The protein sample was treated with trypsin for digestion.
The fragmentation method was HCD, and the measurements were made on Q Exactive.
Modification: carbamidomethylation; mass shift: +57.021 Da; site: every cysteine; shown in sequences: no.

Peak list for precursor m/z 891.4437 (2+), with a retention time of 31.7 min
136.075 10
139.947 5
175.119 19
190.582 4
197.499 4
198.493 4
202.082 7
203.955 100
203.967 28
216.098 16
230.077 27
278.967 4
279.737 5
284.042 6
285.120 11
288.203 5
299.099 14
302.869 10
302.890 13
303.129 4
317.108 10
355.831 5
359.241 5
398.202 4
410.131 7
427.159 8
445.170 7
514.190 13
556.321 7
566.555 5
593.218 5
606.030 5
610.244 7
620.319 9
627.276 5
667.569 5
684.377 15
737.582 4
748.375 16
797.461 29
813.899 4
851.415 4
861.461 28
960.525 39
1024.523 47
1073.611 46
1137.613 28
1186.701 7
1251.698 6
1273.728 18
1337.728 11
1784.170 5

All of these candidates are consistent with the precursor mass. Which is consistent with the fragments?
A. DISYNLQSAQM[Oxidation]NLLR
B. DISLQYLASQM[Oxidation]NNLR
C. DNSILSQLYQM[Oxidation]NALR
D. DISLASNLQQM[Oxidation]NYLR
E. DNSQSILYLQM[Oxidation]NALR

E, DNSQSILYLQM[Oxidation]NALR. Series b and y, matched ions: 3 for A, 2 for B, 8 for C, 2 for D and 12 for E.

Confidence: very high, 99%
Fragment ions: 136.075 = imm Y, 175.119 = y1, 202.082 = a2, 230.077 = b2, 285.120 = SQS-H2O internal, 288.203 = y2, 299.099 = b3-H2O, 303.129 = SQS internal, 317.108 = b3, 359.241 = y3, 427.159 = b4-H2O, 445.170 = b4, 514.190 = b5-H2O, 556.321 = y5-CH4SO, 620.319 = y5, 627.276 = b6-H2O, 684.377 = y6-CH4SO, 748.375 = y6, 797.461 = y7-CH4SO, 861.461 = y7, 960.525 = y8-CH4SO, 1024.523 = y8, 1073.611 = y9-CH4SO, 1137.613 = y9, 1186.701 = y10-CH4SO, 1273.728 = y11-CH4SO, 1337.728 = y11